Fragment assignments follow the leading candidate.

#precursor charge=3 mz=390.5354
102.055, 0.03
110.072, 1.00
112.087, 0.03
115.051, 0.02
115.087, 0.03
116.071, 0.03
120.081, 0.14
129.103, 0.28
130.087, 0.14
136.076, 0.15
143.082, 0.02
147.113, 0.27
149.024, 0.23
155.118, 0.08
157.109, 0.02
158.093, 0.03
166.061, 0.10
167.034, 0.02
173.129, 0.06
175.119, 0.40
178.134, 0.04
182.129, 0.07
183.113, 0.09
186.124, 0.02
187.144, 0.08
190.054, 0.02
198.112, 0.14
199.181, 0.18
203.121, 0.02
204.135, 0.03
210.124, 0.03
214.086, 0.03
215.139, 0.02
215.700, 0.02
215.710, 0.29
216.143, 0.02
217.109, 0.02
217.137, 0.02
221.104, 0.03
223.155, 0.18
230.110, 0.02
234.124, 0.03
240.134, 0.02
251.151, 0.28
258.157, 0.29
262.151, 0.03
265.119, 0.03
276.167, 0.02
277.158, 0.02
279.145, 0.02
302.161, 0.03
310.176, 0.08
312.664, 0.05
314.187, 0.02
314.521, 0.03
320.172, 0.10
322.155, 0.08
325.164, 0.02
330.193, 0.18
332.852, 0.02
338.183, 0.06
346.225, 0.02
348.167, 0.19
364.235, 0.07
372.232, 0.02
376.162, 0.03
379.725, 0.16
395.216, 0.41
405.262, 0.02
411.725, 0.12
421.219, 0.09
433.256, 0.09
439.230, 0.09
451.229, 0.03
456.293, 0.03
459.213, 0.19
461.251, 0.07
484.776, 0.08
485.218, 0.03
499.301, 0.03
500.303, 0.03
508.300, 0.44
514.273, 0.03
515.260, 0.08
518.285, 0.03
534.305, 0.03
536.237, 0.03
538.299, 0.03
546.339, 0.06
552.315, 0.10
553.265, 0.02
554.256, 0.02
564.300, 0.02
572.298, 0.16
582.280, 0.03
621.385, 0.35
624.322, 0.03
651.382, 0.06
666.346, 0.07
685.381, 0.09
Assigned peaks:
m/z 175.119: y1 +R
m/z 322.155: y2 +M(+15.99)
m/z 459.213: y3 +H
m/z 230.110: y3++
m/z 572.298: y4 +I
m/z 685.381: y5 +L
m/z 411.725: y6++ +H
m/z 485.218: b4
m/z 157.109: y1-H2O
m/z 158.093: y1-NH3
m/z 258.157: y2-CH4SO
m/z 395.216: y3-CH4SO
m/z 198.112: y3-CH4SO++
m/z 508.300: y4-CH4SO
m/z 621.385: y5-CH4SO
m/z 379.725: y6-CH4SO++
m/z 421.219: b4-CH4SO
m/z 534.305: b5-CH4SO
m/z 320.172: int(SIH-H2O)
m/z 338.183: int(SIH)
m/z 364.235: int(IHL)
m/z 110.072: imm H
m/z 112.087: imm R-NH3
Peptide matches: {"M(+15.99)SIHLIHM(+15.99)R": "high"}
Chemical formula: C49H84N16O13S2
Calculated mass: 1168.5845 Da
Precursor mass error: -0.1 ppm
Precursor neutral mass: 1168.584 Da
Residues whose order the peaks leave open: M1-I3

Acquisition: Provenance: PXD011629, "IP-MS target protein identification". Experimental condition: material: SDS-PAGE gel band of immunoprecipitate; treatment: immunoprecipitation with monoclonal antibody; extract: antibody pull-down, in-gel digest. Digestion enzyme: trypsin. Frag. method: HCD.